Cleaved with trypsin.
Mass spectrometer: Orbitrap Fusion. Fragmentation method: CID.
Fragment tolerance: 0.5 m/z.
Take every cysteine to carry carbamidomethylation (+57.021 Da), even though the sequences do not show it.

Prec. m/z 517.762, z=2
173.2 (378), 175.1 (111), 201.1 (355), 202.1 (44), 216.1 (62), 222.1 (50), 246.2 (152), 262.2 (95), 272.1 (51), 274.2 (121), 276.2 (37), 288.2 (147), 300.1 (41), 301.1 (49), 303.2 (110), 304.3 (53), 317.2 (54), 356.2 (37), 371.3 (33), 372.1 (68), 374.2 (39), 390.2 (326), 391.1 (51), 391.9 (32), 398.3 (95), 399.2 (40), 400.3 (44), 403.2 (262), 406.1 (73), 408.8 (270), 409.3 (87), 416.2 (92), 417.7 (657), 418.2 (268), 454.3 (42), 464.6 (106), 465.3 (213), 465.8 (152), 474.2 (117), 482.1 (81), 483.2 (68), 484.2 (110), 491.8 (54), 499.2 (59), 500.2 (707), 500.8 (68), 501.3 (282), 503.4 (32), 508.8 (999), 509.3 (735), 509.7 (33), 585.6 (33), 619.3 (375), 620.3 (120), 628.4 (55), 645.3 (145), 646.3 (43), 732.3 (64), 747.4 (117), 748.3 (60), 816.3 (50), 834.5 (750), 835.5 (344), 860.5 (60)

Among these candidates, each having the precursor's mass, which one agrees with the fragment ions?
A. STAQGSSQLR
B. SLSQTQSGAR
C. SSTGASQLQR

Answer: B

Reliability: almost certain, 99%
Annotated peaks:
- 173.2: a2+
- 175.1: y1+
- 201.1: b2+
- 246.2: y2+
- 288.2: b3+
- 303.2: y3+
- 372.1: y4-H2O+
- 374.2: y7++
- 390.2: y4+
- 391.1: y4+ M+1
- 398.3: b4-H2O+
- 408.8: y8-H2O++
- 416.2: b4+
- 417.7: y8++
- 465.3: y9-H2O++
- 474.2: y9++
- 499.2: b5-H2O+
- 508.8: precursor-H2O++
- 619.3: y6+
- 620.3: y6+ M+1
- 628.4: b6-NH3+
- 645.3: b6+
- 646.3: b6+ M+1
- 732.3: b7+
- 747.4: y7+
- 748.3: y7+ M+1
- 816.3: y8-H2O+
- 834.5: y8+
- 835.5: y8+ M+1
- 860.5: b9+